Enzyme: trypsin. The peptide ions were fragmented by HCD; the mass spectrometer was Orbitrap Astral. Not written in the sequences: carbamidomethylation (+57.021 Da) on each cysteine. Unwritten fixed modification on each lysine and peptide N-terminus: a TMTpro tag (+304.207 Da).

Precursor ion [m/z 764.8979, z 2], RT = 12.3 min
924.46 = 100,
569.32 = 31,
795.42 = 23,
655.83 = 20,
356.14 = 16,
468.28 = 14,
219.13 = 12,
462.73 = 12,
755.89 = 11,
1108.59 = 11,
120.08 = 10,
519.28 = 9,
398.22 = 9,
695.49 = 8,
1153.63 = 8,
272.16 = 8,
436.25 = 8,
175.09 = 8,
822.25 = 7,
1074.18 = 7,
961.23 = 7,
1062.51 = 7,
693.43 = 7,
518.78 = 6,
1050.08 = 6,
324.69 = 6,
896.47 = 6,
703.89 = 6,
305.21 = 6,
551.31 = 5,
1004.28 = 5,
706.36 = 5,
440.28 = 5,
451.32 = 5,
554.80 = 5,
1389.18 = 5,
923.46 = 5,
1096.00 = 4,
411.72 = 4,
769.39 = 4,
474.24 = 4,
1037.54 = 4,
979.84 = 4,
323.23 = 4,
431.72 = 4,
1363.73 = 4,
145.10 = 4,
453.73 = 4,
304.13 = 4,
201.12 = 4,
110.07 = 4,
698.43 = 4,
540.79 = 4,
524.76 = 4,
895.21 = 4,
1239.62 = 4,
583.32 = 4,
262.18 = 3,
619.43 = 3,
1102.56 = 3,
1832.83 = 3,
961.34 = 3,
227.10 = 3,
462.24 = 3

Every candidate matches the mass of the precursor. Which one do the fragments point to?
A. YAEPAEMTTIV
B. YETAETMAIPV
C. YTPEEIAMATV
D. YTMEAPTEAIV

The answer is C. Tally of matched b and y ions: 1 for A, 1 for B, 8 for C and 2 for D.

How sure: 99%
Interpreted peaks: 201.12 is y2-18, 219.13 is y2, 227.10 is PE internal, 272.16 is y3-18, 304.13 is MAT internal, 305.21 is intact tag, 356.14 is PEE internal, 440.28 is a1, 468.28 is b1, 474.24 is y5-18, 551.31 is b2-18, 569.32 is b2, 755.89 is prec-18^2, 795.42 is b4, 924.46 is b5, 1037.54 is b6, 1108.59 is b7, 1239.62 is b8